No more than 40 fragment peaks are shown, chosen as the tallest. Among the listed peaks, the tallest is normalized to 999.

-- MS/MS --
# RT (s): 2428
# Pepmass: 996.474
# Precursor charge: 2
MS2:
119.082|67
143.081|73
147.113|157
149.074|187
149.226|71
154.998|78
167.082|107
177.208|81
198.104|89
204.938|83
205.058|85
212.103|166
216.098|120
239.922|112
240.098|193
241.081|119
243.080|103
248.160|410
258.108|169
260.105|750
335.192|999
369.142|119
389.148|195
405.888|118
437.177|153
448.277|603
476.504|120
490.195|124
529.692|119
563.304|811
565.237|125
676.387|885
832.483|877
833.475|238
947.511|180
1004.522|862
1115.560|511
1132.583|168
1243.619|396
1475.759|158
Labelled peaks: y(1)+ +K at 147.113; y(2)+ +T at 248.160; y(3)+ +S at 335.192; y(4)+ +L at 448.277; y(5)+ +D at 563.304; y(6)+ +L at 676.387; y(8)+ +GV at 832.483; y(9)+ +D at 947.511; y(10)+ +G at 1004.522; y(11)+ +Q at 1132.583; b(2)+ +MQ at 260.105; b(3)+ +E at 389.148; y(11)-NH3+ at 1115.560; y(12)-NH3+ at 1243.619; b(2)-NH3+ at 243.080; internal NT at 216.098; internal QE-H2O at 240.098; internal QE at 258.108
Suggested sequence: MQEQNTQQGDGVLDLSTK [99%]
Mods: none
Calculated monoisotopic mass: 1990.9266 Da
Share of listed intensity explained: 76%
From protein: Ligand-dependent nuclear receptor corepressor-like protein (LCORL, Q8N3X6)
Position in protein: 220-237
Organism: Homo sapiens
Observed mass: 1990.933 Da
Residues the ladder does not order: M1-Q2, Q4-Q7, G11-V12

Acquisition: Taxon: Homo sapiens. For digestion, trypsin was used. Fragmentation | HCD.